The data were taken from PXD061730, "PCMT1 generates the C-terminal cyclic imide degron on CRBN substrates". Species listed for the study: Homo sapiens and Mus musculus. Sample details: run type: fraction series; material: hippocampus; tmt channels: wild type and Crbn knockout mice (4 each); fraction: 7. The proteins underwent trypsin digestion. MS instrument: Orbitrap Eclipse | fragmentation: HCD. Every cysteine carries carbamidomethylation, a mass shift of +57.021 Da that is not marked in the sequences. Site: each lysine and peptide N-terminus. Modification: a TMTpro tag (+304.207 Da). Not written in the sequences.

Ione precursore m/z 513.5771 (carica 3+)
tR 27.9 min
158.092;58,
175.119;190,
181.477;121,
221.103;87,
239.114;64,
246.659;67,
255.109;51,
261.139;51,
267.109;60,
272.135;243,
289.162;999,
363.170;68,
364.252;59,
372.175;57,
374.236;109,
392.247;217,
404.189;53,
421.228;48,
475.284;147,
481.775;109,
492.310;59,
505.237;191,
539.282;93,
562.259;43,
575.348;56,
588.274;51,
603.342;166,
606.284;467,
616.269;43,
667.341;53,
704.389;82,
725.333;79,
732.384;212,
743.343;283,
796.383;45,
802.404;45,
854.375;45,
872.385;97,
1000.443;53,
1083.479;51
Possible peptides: {"SM(+15.99)QEHTTDNR": "99%"}
PTMs: oxidation on M2
Formula: C54[13C]7H100N18[15N]2O24S
Theoretical neutral mass: 1537.7116 Da
Error: -1.4 ppm
Share of listed intensity explained: 83%
Bond coverage: 9 of 9
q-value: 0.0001
Source protein: Synaptojanin-1 (Synj1, Q8CHC4)
Precursor neutral mass: 1537.709 Da
Fragment annotation: y1-NH3 at 158.092, y1 at 175.119, internal HT-H2O at 221.103, internal HT at 239.114, internal EH at 267.109, y2-NH3 at 272.135, y2 at 289.162, y6-H2O²⁺ at 363.170, a1 at 364.252, y6²⁺ at 372.175, b1 at 392.247, y3 at 404.189, b2-CH4SO at 475.284, y4 at 505.237, b2 at 539.282, y5-H2O at 588.274, b3-CH4SO at 603.342, y5 at 606.284, b3 at 667.341, y6-H2O at 725.333, b4-CH4SO at 732.384, y6 at 743.343, b4 at 796.383, y7-H2O at 854.375, y7 at 872.385, y8 at 1000.443, y9-CH4SO at 1083.479